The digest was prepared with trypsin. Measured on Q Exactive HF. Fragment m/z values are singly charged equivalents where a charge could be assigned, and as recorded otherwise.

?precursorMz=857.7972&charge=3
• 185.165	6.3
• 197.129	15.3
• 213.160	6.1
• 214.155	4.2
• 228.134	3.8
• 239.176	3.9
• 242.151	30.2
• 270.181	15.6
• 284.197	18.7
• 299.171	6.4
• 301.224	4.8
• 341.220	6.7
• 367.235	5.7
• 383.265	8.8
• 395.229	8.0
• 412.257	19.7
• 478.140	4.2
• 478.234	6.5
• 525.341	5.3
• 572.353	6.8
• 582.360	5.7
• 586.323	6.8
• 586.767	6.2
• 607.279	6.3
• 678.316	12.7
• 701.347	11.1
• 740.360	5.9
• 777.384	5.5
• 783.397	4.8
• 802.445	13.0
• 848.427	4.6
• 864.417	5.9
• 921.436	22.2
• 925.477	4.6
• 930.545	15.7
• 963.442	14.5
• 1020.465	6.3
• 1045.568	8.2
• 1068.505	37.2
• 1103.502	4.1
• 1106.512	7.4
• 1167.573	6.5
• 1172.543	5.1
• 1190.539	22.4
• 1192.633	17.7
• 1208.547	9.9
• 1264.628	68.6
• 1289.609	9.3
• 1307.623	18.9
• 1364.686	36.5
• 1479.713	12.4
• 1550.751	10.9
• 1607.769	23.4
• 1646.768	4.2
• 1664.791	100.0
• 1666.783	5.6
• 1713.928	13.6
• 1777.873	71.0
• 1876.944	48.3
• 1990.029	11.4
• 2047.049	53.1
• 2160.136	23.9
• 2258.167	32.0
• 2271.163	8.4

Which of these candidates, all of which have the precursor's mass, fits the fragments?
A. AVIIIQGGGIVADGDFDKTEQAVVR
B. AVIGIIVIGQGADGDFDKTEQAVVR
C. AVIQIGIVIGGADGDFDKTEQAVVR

C, sequence AVIQIGIVIGGADGDFDKTEQAVVR. Compare the matched b and y ions: 11 for A, 12 for B and 20 for C.

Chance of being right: 99%
Matched peaks:
185.165,VI-CO internal
213.160,VI internal
214.155,IQ-CO internal
228.134,IGG internal
242.151,IQ internal
270.181,GIV internal
284.197,b3
299.171,QIG internal
341.220,VIQ internal
383.265,IGIV internal
395.229,b4-NH3
412.257,b4
525.341,b5
572.353,y5
582.360,b6
740.360,y13++
802.445,y7
930.545,y8
1045.568,y9
1192.633,y10
1364.686,y12
1479.713,y13
1550.751,y14
1607.769,y15
1646.768,y16-H2O
1664.791,y16
1777.873,y17
1876.944,y18
1990.029,y19
2047.049,y20
2160.136,y21
2271.163,y22-NH3